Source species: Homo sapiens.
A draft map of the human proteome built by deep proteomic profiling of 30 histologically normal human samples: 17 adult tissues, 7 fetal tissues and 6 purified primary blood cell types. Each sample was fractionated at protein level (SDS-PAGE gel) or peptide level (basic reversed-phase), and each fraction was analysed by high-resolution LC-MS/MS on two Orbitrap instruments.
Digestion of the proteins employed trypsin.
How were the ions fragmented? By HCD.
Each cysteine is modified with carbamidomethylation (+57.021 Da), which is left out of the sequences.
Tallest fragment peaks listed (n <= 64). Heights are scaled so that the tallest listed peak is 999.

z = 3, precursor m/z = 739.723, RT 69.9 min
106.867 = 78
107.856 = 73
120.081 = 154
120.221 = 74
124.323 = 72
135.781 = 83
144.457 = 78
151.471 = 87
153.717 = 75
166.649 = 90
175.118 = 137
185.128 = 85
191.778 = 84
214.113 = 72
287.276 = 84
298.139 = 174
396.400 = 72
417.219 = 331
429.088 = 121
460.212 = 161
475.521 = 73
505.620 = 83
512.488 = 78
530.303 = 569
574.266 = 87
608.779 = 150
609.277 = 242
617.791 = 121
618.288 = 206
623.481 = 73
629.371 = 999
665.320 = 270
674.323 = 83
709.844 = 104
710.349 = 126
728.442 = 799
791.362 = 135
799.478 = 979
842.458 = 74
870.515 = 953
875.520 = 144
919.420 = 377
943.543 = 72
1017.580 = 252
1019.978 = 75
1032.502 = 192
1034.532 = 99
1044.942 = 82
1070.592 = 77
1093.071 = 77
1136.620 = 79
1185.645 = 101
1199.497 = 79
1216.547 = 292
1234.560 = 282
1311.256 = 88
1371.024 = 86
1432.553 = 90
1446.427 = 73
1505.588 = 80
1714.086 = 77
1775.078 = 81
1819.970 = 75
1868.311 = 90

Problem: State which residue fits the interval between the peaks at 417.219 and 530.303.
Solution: Delta = 113.084; match: leucine or isoleucine (L/I) (residue mass 113.084).

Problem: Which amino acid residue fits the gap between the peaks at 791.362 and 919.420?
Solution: The gap equals 128.058 and corresponds to glutamine (Q), which has a residue mass of 128.059.

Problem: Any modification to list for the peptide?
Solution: Yes; oxidation on M5.

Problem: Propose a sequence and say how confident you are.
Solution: {"ALTTM(ox)QEQIDSLAAVVLQNR": "99%"}

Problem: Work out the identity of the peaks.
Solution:
y5 629.371
y7 799.478
y8 870.515
y6 728.442
y4 530.303
b8 919.420
y3 417.219
b11-H2O 1216.547
b11 1234.560
b9 1032.502
y1 175.118
b7 791.362
b2 185.128
y15 2+ 842.458

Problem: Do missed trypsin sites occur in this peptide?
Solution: The peptide contains none.

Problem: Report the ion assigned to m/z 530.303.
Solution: It is y4 at m/z 530.303: the last 4 residues (LQNR), charge 1+.

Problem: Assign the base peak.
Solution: At m/z 629.371 the ion is y5, which denotes the last 5 residues (VLQNR), charge 1+.